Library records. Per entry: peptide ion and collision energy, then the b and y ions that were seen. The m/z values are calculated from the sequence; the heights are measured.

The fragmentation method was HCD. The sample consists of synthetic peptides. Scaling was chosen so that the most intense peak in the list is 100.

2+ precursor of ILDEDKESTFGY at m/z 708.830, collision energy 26
	182.081 = 50 = y1
	227.175 = 77 = b2
	239.103 = 82 = y2
	342.202 = 21 = b3
	386.171 = 22 = y3
	471.245 = 5 = b4
	487.219 = 4 = y4
	516.248 = 2 = b9++
	574.251 = 2 = y5
	586.272 = 6 = b5
	589.782 = 1 = b10++
	618.293 = 3 = b11++
	652.288 = 5 = y11++
	703.293 = 2 = y6
	714.367 = 3 = b6
	831.388 = 8 = y7
	843.409 = 6 = b7
	930.441 = 6 = b8
	946.415 = 14 = y8
	1031.489 = 15 = b9
	1075.458 = 15 = y9
	1178.558 = 15 = b10
	1190.485 = 100 = y10
	1235.579 = 8 = b11
	1303.569 = 21 = y11

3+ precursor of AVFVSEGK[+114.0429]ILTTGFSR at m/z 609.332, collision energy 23
	171.113 = 22 = b2
	262.151 = 2 = y2
	284.148 = 2 = y5++
	318.181 = 21 = b3
	334.672 = 4 = y6++
	391.214 = 3 = y7++
	409.219 = 4 = y3
	417.250 = 9 = b4
	447.756 = 2 = y8++
	466.241 = 18 = y4
	466.745 = 2 = b8++
	504.282 = 3 = b5
	523.287 = 3 = b9++
	567.289 = 23 = y5
	568.825 = 2 = y9++
	579.830 = 4 = b10++
	597.336 = 18 = y10++
	630.353 = 5 = b11++
	633.324 = 2 = b6
	661.857 = 6 = y11++
	668.336 = 44 = y6
	705.373 = 59 = y12++
	754.907 = 31 = y13++
	781.420 = 18 = y7
	828.441 = 100 = y14++
	877.975 = 2 = y15++
	894.504 = 7 = y8
	932.484 = 6 = b8
	1045.568 = 10 = b9
	1158.652 = 3 = b10
	1193.664 = 1 = y10

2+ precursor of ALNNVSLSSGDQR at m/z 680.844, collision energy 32
	175.119 = 3 = y1
	185.128 = 9 = b2
	299.171 = 6 = b3
	303.178 = 34 = y2
	325.149 = 1 = y6++
	413.214 = 10 = b4
	475.226 = 4 = y4
	512.283 = 9 = b5
	562.258 = 11 = y5
	649.290 = 29 = y6
	762.374 = 19 = y7
	849.406 = 100 = y8
	948.474 = 16 = y9
	1062.517 = 11 = y10
	1176.560 = 8 = y11